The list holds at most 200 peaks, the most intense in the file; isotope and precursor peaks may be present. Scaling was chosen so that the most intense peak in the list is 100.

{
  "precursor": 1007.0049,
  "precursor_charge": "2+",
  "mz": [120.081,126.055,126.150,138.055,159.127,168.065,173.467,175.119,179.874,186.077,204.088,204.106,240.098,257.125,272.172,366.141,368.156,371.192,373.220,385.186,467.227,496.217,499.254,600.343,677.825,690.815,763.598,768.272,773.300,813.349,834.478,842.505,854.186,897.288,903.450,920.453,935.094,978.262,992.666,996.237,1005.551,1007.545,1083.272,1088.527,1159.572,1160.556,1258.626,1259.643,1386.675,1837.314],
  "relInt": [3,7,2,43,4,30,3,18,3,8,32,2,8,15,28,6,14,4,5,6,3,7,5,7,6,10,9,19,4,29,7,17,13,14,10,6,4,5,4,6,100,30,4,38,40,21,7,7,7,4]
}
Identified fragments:
| m/z | ion |
|---|---|
| 175.119 | y1+ |
| 257.125 | int(AGQ) |
| 272.172 | y2+ |
| 371.192 | b3+ |
| 373.220 | y3+ |
| 499.254 | b4+ |
| 600.343 | y5+ |
| 903.450 | y8+ |
| 1088.527 | y10+ |
| 1159.572 | y11+ |
| 1258.626 | y12+ |
| 1386.675 | y13+ |
Candidates, best first:
* LEQQQQVAGQSTDNLTPR - almost certain
Modifications: none | Formula: C82H137N27O32 | Precursor mass error: +1.5 ppm | Intensity explained: 27% | Bonds covered: 11 of 17 | Protein's organism: Trypanosoma brucei | Neutral mass: 2011.995 Da | Order not shown by the fragments: L1-Q3, G9-Q10, S11-D13, N14-L15

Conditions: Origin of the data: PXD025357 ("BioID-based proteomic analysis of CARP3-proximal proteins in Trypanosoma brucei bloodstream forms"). The sample is from Trypanosoma brucei. Conditions of this sample: material: cells; time: bloodstream form. Protease used: trypsin. The peptides were measured on Q Exactive. These are deconvoluted peaks, so an ion of higher charge, the precursor included, can appear at its 1+ m/z.